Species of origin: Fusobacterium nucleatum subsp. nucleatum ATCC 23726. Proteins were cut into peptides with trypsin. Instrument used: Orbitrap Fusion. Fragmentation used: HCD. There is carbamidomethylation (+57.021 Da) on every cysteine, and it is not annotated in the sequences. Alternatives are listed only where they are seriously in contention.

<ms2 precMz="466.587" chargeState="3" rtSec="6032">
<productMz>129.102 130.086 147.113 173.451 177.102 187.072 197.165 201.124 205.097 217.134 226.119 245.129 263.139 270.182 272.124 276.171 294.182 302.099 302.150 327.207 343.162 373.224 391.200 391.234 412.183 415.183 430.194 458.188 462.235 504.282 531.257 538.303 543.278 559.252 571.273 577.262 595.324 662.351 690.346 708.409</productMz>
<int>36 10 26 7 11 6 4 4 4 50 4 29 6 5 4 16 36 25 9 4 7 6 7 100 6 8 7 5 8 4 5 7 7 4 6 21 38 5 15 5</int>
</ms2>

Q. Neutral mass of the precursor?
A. The value is 1396.739 Da, the product of (m/z − 1.00728) and 3.

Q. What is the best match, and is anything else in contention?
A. FKDADLIGFPFK (99%)

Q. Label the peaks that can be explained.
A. 391.234 = y(3); 217.134 = internal FP-CO; 595.324 = y(5); 294.182 = y(2); 129.102 = y(1)-H2O; 245.129 = internal FP; 147.113 = y(1); 302.099 = internal DAD; 577.262 = b(5); 276.171 = b(2); 690.346 = b(6); 177.102 = internal GF-CO; 130.086 = y(1)-NH3; 302.150 = internal GFP; 462.235 = b(4); 415.183 = internal DADL; 430.194 = internal KDAD; 538.303 = y(4); 391.200 = b(3); 373.224 = y(3)-H2O; 187.072 = internal DA; 708.409 = y(6); 662.351 = a(6); 504.282 = y(9) 2+; 559.252 = b(5)-H2O; 205.097 = internal GF

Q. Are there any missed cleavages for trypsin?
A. Total missed: 1 (after K2).

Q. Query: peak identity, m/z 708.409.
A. The ion at m/z 708.409 is y(6), corresponding to the last 6 residues (IGFPFK), charge 1+.

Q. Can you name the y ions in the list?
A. y1, y2, y3, y4, y5, y6 and y9.

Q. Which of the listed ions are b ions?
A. b2, b3, b4, b5 and b6.